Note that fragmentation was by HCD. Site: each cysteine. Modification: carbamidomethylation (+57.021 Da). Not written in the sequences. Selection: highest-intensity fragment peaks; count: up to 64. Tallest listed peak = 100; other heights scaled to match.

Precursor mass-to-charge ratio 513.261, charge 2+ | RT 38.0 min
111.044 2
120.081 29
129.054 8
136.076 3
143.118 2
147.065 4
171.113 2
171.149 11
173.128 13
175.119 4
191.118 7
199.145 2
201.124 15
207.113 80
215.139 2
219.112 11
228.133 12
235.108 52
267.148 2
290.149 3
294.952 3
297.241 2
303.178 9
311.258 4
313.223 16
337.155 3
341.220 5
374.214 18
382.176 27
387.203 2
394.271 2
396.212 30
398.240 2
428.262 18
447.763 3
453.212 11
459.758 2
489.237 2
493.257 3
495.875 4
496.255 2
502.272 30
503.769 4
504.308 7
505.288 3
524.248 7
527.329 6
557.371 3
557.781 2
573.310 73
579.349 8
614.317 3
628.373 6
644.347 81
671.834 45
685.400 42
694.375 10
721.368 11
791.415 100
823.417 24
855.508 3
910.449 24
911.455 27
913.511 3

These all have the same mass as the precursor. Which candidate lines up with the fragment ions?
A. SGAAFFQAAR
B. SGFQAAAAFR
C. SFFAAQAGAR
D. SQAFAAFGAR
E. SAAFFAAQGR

Answer: C

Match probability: 0.99
Assignments:
- y1, 175.119
- y3, 303.178
- y4, 374.214
- y5, 502.272
- y6, 573.310
- y7, 644.347
- y8, 791.415
- y8++, 396.212
- b2, 235.108
- b3, 382.176
- b4, 453.212
- b5, 524.248
- a2, 207.113
- a5, 496.255
- int. FA-CO, 191.118
- int. FA, 219.112
- int. FAA, 290.149
- F immonium, 120.081